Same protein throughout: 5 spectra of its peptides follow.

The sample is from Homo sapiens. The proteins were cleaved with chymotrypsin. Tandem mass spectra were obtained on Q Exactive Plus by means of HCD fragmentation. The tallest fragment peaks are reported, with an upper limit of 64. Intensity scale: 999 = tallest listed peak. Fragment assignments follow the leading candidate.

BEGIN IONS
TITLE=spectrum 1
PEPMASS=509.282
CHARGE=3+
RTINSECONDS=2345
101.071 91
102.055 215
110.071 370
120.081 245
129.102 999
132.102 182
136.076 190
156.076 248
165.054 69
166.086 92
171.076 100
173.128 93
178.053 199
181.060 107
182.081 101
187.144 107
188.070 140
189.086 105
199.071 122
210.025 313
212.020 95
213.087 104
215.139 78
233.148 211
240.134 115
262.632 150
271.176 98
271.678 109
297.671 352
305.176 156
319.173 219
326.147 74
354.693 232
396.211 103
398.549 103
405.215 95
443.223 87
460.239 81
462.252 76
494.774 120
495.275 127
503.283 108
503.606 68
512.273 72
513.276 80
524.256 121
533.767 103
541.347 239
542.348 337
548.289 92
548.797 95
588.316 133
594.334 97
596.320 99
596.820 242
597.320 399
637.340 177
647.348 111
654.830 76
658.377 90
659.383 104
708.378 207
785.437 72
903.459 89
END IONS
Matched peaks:
132.10,y1+
233.15,y2+
524.26,b4+
262.63,b4++
637.34,b5+
319.17,b5++
708.38,b6+
354.69,b6++
405.22,b7++
533.77,b9++
647.35,b11++
215.14,y2-H2O+
396.21,b7-H2O++
460.24,b8-H2O++
503.28,prec-H2O+++
503.61,prec-NH3+++
101.07,Imm-Q
102.06,Imm-E
110.07,Imm-H
Rank 1: HRTELATQEKVTL
Certainty: confident
Competing matches: none

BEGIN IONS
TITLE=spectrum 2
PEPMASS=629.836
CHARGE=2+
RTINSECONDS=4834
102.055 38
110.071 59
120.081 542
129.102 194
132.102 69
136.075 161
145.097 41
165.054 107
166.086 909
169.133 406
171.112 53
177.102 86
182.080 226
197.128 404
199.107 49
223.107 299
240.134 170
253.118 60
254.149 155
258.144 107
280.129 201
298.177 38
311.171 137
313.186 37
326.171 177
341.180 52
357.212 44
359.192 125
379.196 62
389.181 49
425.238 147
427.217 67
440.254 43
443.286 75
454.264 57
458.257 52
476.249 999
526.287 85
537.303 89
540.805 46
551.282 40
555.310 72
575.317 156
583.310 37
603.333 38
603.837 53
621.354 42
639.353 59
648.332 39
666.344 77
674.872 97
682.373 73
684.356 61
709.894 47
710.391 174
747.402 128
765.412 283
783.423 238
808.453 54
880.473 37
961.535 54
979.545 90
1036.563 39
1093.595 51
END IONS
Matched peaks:
166.09,y1+
223.11,y2+
280.13,y3+
379.20,y4+
476.25,y5+
575.32,y6+
258.14,b2+
359.19,b3+
555.31,b5+
684.36,b6+
783.42,b7+
880.47,b8+
979.55,b9+
1036.56,b10+
1093.60,b11+
240.13,b2-H2O+
341.18,b3-H2O+
537.30,b5-H2O+
666.34,b6-H2O+
765.41,b7-H2O+
961.54,b9-H2O+
102.06,a1+
169.13,internal-PV-CO
171.11,internal-TP-CO
197.13,internal-PV
199.11,internal-TP
254.15,internal-PVG
298.18,internal-TPV
311.17,internal-PVGG
326.17,internal-PVE
425.24,internal-PVEV
427.22,internal-TPVE
120.08,Imm-F
Rank 1: EKTPVEVPVGGF
Certainty: confident
Competing matches: none

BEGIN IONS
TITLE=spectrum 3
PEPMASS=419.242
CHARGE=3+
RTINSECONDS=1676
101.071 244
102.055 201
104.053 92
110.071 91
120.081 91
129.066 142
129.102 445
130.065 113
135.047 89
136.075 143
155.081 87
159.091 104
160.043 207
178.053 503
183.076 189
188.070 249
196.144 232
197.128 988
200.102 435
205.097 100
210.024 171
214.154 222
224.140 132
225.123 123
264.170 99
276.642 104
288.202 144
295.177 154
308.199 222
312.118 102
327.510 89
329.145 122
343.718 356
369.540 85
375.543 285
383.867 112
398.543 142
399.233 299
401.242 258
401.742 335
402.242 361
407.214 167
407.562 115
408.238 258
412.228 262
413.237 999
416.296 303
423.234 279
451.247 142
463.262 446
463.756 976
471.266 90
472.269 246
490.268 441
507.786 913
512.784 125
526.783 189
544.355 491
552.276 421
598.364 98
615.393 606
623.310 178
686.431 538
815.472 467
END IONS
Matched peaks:
288.20,y2+
416.30,y3+
544.36,y4+
615.39,y5+
308.20,y5++
686.43,y6+
343.72,y6++
815.47,y7+
408.24,y7++
472.27,y8++
507.79,y9++
264.17,y4-NH3++
598.36,y5-NH3+
399.23,y7-H2O++
463.26,y8-H2O++
463.76,y8-NH3++
224.14,b2-H2O+
225.12,b2-NH3+
295.18,b3-H2O+
423.23,b4-H2O+
552.28,b5-H2O+
623.31,b6-H2O+
101.07,a1+
214.15,a2+
413.24,prec-H2O+++
200.10,internal-AQ
329.15,internal-AQE
102.06,Imm-E
Rank 1: QLAQEAAQKRL
Certainty: confident
Competing matches: none

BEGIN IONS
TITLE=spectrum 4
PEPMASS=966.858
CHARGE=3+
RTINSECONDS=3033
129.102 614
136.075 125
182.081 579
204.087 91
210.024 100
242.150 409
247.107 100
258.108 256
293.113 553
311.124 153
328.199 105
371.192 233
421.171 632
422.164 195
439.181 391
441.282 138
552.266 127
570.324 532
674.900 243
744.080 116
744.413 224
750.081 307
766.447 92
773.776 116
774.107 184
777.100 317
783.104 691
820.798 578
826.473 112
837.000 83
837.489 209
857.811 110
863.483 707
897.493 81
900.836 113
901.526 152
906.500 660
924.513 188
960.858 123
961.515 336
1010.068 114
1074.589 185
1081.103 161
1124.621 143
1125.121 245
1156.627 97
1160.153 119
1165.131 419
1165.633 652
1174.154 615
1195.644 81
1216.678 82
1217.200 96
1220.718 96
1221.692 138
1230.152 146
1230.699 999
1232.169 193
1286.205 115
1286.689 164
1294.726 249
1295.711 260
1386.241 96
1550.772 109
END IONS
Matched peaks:
182.08,y1+
311.12,y2+
439.18,y3+
552.27,y4+
1550.77,y14+
1165.13,y22++
1286.21,y24++
328.20,b3+
441.28,b4+
570.32,b5+
766.45,b7+
837.49,b8+
924.51,b9+
1220.72,b12+
674.90,b13++
837.00,b16++
1081.10,b21++
1124.62,b22++
1174.15,b23++
1230.70,b24++
1294.73,b25++
293.11,y2-H2O+
421.17,y3-H2O+
1156.63,y22-NH3++
906.50,b9-H2O+
1074.59,b11-H2O+
1165.63,b23-NH3++
1221.69,b24-H2O++
960.86,prec-H2O+++
242.15,internal-QL
258.11,internal-QE
371.19,internal-QLE
136.08,Imm-Y
1125.12,b22++ isotope
Rank 1: KAQLEPVASPAKKPKVQSGSESVIQEY
Certainty: confident
Competing matches: none

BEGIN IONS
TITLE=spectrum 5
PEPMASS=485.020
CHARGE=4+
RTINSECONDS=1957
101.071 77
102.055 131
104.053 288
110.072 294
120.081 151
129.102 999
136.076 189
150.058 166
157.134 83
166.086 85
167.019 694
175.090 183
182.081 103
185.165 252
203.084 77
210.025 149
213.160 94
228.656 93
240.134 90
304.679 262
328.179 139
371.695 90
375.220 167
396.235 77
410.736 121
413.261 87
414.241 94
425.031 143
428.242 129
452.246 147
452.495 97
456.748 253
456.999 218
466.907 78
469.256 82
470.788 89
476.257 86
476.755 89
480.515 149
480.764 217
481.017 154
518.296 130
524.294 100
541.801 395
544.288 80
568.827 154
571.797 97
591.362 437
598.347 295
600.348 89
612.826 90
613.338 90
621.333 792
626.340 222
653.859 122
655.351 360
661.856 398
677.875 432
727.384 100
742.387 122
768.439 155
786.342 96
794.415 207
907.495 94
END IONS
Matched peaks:
518.30,y4+
655.35,y5+
328.18,y5++
768.44,y6+
541.80,y9++
598.35,y10++
727.38,y12++
413.26,b3+
613.34,b5+
742.39,b6+
371.70,b6++
428.24,b7++
456.75,b8++
653.86,y11-H2O++
396.24,b3-NH3+
480.52,prec-H2O++++
480.76,prec-NH3++++
101.07,Imm-Q
102.06,Imm-E
110.07,Imm-H
481.02,prec-NH3++++ isotope
Rank 1: RKQAEEIGEKLHRTEL
Certainty: confident
Competing matches: none

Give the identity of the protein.
Plectin (PLEC, Q15149).